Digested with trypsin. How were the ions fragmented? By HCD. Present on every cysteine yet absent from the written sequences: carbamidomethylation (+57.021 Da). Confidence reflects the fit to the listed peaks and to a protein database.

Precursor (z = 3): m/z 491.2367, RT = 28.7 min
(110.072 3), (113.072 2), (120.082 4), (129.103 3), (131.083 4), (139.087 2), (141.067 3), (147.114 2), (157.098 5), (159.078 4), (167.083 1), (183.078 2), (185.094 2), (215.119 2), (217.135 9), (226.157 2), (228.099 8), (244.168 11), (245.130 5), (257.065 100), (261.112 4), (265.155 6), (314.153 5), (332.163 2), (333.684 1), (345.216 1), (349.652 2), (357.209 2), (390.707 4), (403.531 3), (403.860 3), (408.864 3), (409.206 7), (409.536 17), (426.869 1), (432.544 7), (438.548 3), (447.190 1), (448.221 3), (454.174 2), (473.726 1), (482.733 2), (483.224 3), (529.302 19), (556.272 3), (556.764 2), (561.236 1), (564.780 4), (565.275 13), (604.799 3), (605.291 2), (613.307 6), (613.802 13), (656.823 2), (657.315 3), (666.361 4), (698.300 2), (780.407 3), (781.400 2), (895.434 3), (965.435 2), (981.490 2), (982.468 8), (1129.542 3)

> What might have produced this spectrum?
ASSPFSN(deam)NHPSTPK
Reliability: probable, 95%
Alternatives: ASSPFSNN(deam)HPSTPK [unlikely, 5%]
The doubt is over which residue is modified.

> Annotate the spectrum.
147.114 is y(1) +K, 244.168 is y(2) +P, 345.216 is y(3) +T, 529.302 is y(5) +PS, 265.155 is y(5)(2+), 666.361 is y(6) +H, 333.684 is y(6)(2+), 780.407 is y(7) +N, 390.707 is y(7)(2+), 895.434 is y(8) +N(deam), 448.221 is y(8)(2+), 982.468 is y(9) +S, 1129.542 is y(10) +F, 565.275 is y(10)(2+), 613.802 is y(11)(2+) +P, 409.536 is y(11)(3+), 657.315 is y(12)(2+) +S, 438.548 is y(12)(3+), 159.078 is b(2) +AS, 129.103 is y(1)-18, 226.157 is y(2)-18, 965.435 is y(9)-17, 482.733 is y(9)-18(2+), 483.224 is y(9)-17(2+), 556.272 is y(10)-18(2+), 556.764 is y(10)-17(2+), 604.799 is y(11)-18(2+), 605.291 is y(11)-17(2+), 141.067 is b(2)-18, 228.099 is b(3)-18, 131.083 is a(2), 314.153 is int. SPF-18, 332.163 is int. SPF, 447.190 is int. PFSN(deam), 454.174 is int. SN(deam)NH, 561.236 is int. PFSN(deam)N, 698.300 is int. PFSN(deam)NH, 110.072 is immonium H, 120.082 is immonium F